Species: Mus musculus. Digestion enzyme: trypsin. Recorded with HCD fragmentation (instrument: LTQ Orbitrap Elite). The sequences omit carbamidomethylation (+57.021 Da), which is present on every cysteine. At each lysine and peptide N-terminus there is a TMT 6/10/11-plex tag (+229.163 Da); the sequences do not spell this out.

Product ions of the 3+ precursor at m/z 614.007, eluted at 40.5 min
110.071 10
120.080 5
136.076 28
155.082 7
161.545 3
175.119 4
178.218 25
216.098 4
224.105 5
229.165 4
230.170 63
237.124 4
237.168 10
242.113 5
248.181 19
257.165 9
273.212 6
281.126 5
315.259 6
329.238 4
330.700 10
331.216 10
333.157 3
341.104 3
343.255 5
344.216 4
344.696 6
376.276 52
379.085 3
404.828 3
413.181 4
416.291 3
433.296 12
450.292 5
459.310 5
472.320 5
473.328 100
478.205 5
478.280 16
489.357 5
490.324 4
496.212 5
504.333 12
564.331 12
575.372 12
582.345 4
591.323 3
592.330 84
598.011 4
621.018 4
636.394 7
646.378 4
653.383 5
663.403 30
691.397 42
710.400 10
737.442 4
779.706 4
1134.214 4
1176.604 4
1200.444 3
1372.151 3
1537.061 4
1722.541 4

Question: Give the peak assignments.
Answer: 376.276 is y1 +K; 473.328 is y2 +P; 237.168 is y2^2; 636.394 is y3 +Y; 737.442 is y4 +T; 331.216 is b1 +T; 592.330 is b3 +FN; 691.397 is b4 +V; 450.292 is a2; 564.331 is a3; 663.403 is a4; 155.082 is int(PG); 216.098 is int(NT); 224.105 is int(PGS-H2O); 242.113 is int(PGS); 413.181 is int(PGSGN); 120.080 is imm F; 136.076 is imm Y; 230.170 is cleaved tag

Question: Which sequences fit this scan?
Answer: TFNVPGSGNTYPK
Certainty: high, 99%